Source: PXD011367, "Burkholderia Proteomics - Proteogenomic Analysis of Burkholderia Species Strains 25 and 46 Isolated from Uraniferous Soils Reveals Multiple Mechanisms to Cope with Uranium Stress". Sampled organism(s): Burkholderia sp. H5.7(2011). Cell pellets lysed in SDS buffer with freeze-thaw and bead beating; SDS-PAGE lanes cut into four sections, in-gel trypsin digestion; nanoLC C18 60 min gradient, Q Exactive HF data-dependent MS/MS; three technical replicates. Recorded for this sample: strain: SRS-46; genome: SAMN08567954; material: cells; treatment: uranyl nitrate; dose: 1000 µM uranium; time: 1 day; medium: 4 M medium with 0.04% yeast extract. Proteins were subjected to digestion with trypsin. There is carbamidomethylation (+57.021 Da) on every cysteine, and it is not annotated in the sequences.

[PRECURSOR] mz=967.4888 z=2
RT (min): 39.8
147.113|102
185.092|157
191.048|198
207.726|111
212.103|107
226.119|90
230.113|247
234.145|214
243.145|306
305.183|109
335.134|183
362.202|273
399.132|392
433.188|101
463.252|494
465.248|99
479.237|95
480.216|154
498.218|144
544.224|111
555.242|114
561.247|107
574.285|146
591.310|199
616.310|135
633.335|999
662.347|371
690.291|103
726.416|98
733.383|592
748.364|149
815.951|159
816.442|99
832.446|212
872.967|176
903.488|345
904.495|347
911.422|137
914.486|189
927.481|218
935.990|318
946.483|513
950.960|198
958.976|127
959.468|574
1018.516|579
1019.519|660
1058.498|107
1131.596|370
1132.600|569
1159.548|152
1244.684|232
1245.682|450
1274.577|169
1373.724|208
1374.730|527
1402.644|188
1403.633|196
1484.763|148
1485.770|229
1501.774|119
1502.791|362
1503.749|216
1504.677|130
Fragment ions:
| m/z | ion |
|---|---|
| 147.113 | y1 |
| 212.103 | int(TGA-H2O) |
| 230.113 | int(TGA) |
| 234.145 | y2 |
| 305.183 | y3 |
| 362.202 | y4 |
| 433.188 | b3 |
| 463.252 | y5 |
| 544.224 | b4-NH3 |
| 561.247 | b4 |
| 574.285 | y6-NH3 |
| 591.310 | y6 |
| 662.347 | y7 |
| 690.291 | b5 |
| 733.383 | y8 |
| 832.446 | y9 |
| 903.488 | y10 |
| 904.495 | y10 M+1 |
| 958.976 | prec-NH3++ |
| 1018.516 | y11 |
| 1019.519 | y11 M+1 |
| 1131.596 | y12 |
| 1244.684 | y13 |
| 1373.724 | y14 |
| 1484.763 | y15-NH3 |
| 1485.770 | y15-NH3 M+1 |
| 1501.774 | y15 |
Possible identities:
- M[+15.9949]NK[+43.0058]QELIDAVAAQTGASK, probability 55%
- [+43.0058]-M[+15.9949]NKQELIDAVAAQTGASK, probability 35%
Neutral mass: 1932.963 Da